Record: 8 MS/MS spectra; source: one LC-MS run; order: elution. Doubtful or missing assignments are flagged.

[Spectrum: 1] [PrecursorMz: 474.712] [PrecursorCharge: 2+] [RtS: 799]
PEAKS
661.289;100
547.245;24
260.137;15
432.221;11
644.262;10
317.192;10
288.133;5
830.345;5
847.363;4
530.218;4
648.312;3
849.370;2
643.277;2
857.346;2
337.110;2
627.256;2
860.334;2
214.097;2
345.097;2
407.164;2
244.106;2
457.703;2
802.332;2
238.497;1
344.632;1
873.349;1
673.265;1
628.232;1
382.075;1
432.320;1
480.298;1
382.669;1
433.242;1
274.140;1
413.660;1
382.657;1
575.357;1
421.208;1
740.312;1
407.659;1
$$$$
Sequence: TWNDDAAR
Match confidence: confident
Assigned peaks: 260.137 (a2), 288.133 (b2), 317.192 (y3), 432.221 (y4), 530.218 (y5-NH3), 547.245 (y5), 643.277 (y6-H2O), 644.262 (y6-NH3), 661.289 (y6), 830.345 (y7-NH3), 847.363 (y7)

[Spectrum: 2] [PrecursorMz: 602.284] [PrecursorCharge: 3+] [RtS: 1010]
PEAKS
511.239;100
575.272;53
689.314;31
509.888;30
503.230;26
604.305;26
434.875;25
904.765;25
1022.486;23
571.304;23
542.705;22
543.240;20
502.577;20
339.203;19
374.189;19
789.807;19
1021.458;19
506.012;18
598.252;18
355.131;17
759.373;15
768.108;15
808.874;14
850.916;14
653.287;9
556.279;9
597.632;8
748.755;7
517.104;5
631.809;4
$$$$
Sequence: VAEQDGALPPDHAEAER
Match confidence: probable
Assigned peaks: 339.203 (internal-GALP), 511.239 (y9++), 543.240 (b5), 575.272 (y5), 631.809 (y12++), 653.287 (b7-H2O), 689.314 (y13++), 808.874 (y15-H2O++), 1021.458 (y9)

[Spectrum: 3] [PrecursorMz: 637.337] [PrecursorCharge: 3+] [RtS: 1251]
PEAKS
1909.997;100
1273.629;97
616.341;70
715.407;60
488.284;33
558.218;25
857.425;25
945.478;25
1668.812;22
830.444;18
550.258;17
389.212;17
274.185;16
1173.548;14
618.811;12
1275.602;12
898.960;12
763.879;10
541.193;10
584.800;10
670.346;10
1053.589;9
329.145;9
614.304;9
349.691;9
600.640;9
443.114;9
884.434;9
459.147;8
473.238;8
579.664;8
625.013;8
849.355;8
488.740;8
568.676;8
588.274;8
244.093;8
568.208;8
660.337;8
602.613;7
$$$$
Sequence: IKAAQYVAAHPGEVC(cam)PAK
Match confidence: possible
Assigned peaks: 488.740 (y9-H2O++), 660.337 (b13-NH3++), 763.879 (y14++), 857.425 (y8), 898.960 (y17++), 1053.589 (b10), 1668.812 (y16), 1909.997 (prec)
Likely interfering peptide: VGGDNDVQVDVR (2+), giving 329.145 (b4), 488.284 (y4), 558.218 (b6), 616.341 (y5), 830.444 (y7), 1173.548 (y11)

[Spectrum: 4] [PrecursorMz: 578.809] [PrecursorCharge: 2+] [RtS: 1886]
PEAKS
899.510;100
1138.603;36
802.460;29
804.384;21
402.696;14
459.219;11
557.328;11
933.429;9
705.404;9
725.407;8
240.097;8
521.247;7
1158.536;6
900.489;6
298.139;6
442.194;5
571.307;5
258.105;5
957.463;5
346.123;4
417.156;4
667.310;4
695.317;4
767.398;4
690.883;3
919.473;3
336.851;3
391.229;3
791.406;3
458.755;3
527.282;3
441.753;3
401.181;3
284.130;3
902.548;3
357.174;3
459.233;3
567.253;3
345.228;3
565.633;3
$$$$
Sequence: QEPPFNVVAR
Match confidence: probable
Assigned peaks: 240.097 (b2-H2O), 258.105 (b2), 345.228 (y3), 441.753 (y8-NH3++), 695.317 (b6-H2O), 705.404 (y6), 802.460 (y7), 899.510 (y8)

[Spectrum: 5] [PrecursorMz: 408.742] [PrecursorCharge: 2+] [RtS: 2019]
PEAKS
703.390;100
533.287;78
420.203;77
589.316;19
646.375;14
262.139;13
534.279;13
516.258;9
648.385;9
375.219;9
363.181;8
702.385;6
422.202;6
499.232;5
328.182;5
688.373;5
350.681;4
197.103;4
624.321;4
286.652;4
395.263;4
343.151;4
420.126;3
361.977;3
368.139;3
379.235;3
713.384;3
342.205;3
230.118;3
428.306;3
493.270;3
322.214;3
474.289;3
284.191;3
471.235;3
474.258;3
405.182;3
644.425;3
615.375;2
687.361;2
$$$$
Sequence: LGIIGMGR
Match confidence: confident
Assigned peaks: 363.181 (y3), 420.203 (y4), 516.258 (y5-NH3), 533.287 (y5), 646.375 (y6), 703.390 (y7)

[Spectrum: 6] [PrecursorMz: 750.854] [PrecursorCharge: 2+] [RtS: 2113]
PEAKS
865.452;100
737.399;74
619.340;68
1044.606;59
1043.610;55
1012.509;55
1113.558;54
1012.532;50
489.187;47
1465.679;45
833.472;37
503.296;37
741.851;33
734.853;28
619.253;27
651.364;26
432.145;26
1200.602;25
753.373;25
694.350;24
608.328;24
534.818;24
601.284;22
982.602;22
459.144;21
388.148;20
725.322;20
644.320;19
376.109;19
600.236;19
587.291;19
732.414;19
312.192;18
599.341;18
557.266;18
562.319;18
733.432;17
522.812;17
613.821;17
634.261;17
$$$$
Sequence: NADSTFGASFSIQR
Match confidence: probable
Assigned peaks: 388.148 (b4), 489.187 (b5), 503.296 (y4), 737.399 (y6), 741.851 (prec-H2O++), 865.452 (y8), 1012.532 (y9), 1113.558 (y10), 1200.602 (y11)

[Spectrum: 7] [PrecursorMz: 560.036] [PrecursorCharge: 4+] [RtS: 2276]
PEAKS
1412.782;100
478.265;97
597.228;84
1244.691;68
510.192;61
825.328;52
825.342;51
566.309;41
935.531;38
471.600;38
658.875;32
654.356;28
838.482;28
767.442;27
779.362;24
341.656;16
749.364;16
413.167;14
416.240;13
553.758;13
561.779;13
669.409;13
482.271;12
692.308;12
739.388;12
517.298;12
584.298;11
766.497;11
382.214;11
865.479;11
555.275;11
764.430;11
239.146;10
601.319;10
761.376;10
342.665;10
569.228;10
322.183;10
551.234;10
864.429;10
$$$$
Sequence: DGAHESLDPAIVRPVSDPFSK
Match confidence: probable
Assigned peaks: 413.167 (b8++), 471.600 (y13+++), 478.265 (y4), 510.192 (b5), 553.758 (b11++), 566.309 (y10++), 569.228 (a6), 597.228 (b6), 761.376 (y7-H2O), 825.342 (b8), 1244.691 (y11), 1412.782 (y13)

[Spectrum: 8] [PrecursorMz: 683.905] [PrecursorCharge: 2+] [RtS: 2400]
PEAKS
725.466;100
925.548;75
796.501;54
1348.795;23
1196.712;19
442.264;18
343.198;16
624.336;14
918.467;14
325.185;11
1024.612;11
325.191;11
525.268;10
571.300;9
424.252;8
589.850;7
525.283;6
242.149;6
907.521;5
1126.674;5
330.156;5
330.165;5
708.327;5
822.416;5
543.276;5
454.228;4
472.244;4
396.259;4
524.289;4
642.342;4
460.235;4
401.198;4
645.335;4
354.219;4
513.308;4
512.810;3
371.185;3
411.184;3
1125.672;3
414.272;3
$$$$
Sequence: AVATVEAPILQVR
Match confidence: confident
Assigned peaks: 242.149 (b3), 325.185 (b4-H2O), 330.165 (internal-TVE), 343.198 (b4), 414.272 (a5), 424.252 (b5-H2O), 442.264 (b5), 512.810 (y9++), 513.308 (y9++ iso1), 571.300 (b6), 589.850 (y11-H2O++), 624.336 (b7-H2O), 642.342 (b7), 725.466 (y6), 796.501 (y7), 907.521 (y8-H2O), 925.548 (y8), 1024.612 (y9), 1125.672 (y10), 1196.712 (y11)

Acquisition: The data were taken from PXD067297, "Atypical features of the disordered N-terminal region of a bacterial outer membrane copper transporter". This sample is of Caulobacter vibrioides NA1000 origin. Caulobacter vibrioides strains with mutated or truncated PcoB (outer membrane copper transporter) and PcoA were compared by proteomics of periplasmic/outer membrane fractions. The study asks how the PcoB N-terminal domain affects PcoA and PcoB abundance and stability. Conditions of this sample: strain: NA1000; medium: PYE. Proteolytic enzyme: trypsin. What were the spectra measured on? timsTOF Pro.